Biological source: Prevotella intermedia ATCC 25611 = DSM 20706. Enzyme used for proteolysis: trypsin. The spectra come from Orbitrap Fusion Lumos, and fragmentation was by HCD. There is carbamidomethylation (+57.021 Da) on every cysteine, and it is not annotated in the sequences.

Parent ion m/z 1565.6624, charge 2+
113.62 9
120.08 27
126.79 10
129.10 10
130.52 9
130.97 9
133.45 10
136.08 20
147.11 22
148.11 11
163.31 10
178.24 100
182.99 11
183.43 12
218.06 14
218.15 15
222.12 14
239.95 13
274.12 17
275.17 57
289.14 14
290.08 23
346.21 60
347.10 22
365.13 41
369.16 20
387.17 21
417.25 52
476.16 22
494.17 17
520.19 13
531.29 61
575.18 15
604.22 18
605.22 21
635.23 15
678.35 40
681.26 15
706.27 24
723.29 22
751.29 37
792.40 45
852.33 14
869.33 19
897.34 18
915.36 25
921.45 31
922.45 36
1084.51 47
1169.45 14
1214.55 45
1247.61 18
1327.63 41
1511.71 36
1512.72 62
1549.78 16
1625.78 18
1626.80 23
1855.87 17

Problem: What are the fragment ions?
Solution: imm F = 120.08, y1-H2O = 129.10, imm Y = 136.08, y1 = 147.11, internal-GC = 218.06, y2 = 218.15, y3 = 275.17, internal-CE = 290.08, y4 = 346.21, internal-GCE = 347.10, b3 = 365.13, internal-EWA-H2O = 369.16, internal-EWA = 387.17, y5 = 417.25, b4-H2O = 476.16, b4 = 494.17, y6 = 531.29, y7 = 678.35, a6 = 723.29, b6 = 751.29, y8 = 792.40, y9 = 921.45, y9 isotope = 922.45, y10 = 1084.51, y14 = 1511.71, y14 isotope = 1512.72

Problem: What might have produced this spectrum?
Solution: FGCEWAYTM[Oxidation]DGGDIGQLEYENFNAAGAK
Est. probability: 99%
Could also be: none in contention

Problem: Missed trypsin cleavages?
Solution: No site was missed.

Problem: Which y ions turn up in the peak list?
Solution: y1, y2, y3, y4, y5, y6, y7, y8, y9, y10 and y14.

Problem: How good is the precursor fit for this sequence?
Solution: The deviation from the calculated m/z of 1565.6633 is -0.6 ppm.

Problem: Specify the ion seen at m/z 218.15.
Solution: You are looking at y2 at m/z 218.15, which corresponds to the last 2 residues (AK), charge 1+.